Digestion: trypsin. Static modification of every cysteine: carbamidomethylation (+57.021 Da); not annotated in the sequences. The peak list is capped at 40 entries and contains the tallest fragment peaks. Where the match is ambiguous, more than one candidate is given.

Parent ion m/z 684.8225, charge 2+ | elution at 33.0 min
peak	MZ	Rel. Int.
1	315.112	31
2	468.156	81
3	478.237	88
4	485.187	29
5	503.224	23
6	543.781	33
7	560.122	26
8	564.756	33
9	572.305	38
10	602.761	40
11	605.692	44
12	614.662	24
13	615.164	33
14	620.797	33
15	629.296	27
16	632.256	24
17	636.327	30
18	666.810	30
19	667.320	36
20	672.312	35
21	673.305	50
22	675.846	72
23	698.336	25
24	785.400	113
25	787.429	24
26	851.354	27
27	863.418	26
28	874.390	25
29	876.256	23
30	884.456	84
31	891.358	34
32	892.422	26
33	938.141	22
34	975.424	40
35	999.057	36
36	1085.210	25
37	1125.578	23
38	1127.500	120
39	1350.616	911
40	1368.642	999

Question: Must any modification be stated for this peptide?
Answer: Yes, it carries phosphorylation on Y3.

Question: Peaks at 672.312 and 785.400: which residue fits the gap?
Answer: The gap amounts to 113.088; the matching residue is leucine or isoleucine (L/I) at residue mass 113.084.

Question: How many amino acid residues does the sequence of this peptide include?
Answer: Peptide length = 11 residues.

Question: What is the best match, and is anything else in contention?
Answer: QLY[+79.9663]VLGHEAMK, firm

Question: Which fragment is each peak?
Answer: y4 478.237 | y6 672.312 | y7 785.400 | y8 884.456 | y9 1127.500 | y10++ 620.797 | b3 485.187 | b3-NH3 468.156 | b7-NH3 874.390 | b10-H2O++ 602.761 | parent 1368.642

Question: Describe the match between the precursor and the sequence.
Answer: The calculated m/z equals 684.8227; accordingly, the error equals -0.3 ppm.